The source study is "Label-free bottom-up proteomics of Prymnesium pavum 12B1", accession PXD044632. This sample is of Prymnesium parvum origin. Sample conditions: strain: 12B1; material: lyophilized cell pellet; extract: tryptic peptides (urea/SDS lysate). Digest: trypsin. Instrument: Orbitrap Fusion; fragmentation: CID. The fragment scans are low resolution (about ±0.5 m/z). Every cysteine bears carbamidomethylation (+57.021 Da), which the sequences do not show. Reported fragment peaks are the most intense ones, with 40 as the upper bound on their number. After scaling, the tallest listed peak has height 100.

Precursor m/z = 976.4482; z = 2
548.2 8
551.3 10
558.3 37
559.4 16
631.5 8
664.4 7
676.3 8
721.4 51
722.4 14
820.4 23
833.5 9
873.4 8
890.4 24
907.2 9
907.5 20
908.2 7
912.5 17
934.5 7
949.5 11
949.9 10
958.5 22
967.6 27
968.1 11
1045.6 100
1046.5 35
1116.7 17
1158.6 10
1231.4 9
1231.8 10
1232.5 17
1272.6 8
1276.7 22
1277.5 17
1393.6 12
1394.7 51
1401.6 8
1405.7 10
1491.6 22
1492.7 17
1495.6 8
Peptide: FNQASQCAPQVGLSDMAK (very high)
Formula: C81H130N24O28S2 | Explained intensity: 58% | Bond coverage: 9 of 17 | From protein: Uncharacterized protein (AB1Y20_019832, A0AB34JW83) | Location: 239-256 | Order taken from the database: F1-A4, P9-Q10, S14-K18
Identified fragments:
| m/z | ion |
|---|---|
| 548.2 | b5 |
| 551.3 | y5 |
| 664.4 | y6 |
| 676.3 | b6 |
| 721.4 | y7 |
| 722.4 | y7 isotope |
| 820.4 | y8 |
| 890.4 | b8-NH3 |
| 907.5 | b8 |
| 967.6 | precursor-H2O++ |
| 1045.6 | y10 |
| 1046.5 | y10 isotope |
| 1116.7 | y11 |
| 1276.7 | y12 |
| 1277.5 | y12 isotope |
| 1401.6 | b13 |
| 1491.6 | y14 |
| 1492.7 | y14 isotope |